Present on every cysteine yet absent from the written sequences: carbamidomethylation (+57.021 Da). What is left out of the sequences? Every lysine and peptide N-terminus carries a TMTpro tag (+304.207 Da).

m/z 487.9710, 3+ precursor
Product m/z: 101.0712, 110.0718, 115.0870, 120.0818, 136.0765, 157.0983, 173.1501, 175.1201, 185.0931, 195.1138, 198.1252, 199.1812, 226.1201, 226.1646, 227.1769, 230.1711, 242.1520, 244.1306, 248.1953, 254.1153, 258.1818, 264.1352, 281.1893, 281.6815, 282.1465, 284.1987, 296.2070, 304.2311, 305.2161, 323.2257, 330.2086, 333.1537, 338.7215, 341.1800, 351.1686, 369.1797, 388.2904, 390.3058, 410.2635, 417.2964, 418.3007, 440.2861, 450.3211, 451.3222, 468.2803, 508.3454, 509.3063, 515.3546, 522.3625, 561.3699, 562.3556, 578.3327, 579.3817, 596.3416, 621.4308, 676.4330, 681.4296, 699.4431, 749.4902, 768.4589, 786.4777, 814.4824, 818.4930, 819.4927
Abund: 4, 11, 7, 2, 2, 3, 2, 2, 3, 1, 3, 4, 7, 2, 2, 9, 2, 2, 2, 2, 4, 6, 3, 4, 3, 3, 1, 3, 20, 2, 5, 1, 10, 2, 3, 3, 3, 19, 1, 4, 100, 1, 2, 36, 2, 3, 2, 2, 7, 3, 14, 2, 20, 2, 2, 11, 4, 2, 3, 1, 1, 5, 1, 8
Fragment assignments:
b(1) 418.3007
y(1) 451.3222
tag ion 305.2161
y(2) 579.3817
a(1) 390.3058
y(2)-NH3 562.3556
y(3) 676.4330
y(3)(2+) 338.7215
PQ internal 226.1201
PPS-H2O internal 264.1352
y(3)-NH3(2+) 330.2086
y(2)-NH3(2+) 281.6815
b(4)-H2O 681.4296
Imm-Q 101.0712
y(2)-H2O 561.3699
PPSS internal 369.1797
PS-CO internal 157.0983
PPS internal 282.1465
PS internal 185.0931
PQ-CO internal 198.1252
b(4) 699.4431
b(2) 515.3546
y(1)(2+) 226.1646
PP internal 195.1138
b(5) 786.4777
b(5)-H2O 768.4589
Top hit: LPPSSPQK (99%)
Mods: only the fixed ones | Molecular formula: C54[13C]14H114N12[15N]4O18 | Cleavages seen: 6 of 7 | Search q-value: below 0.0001 | From protein: SRC kinase signaling inhibitor 1 (Srcin1, Q9QWI6) | Species: Mus musculus | Residues whose order the peaks leave open: P3-S4

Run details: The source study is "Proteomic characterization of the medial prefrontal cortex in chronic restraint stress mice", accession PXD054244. The sample originates from Mus musculus. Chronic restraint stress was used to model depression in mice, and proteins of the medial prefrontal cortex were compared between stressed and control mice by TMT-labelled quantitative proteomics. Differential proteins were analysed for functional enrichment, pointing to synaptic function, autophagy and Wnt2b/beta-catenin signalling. Sample conditions: material: medial prefrontal cortex. Protease for the digest: trypsin. Recorded on Orbitrap Fusion Lumos.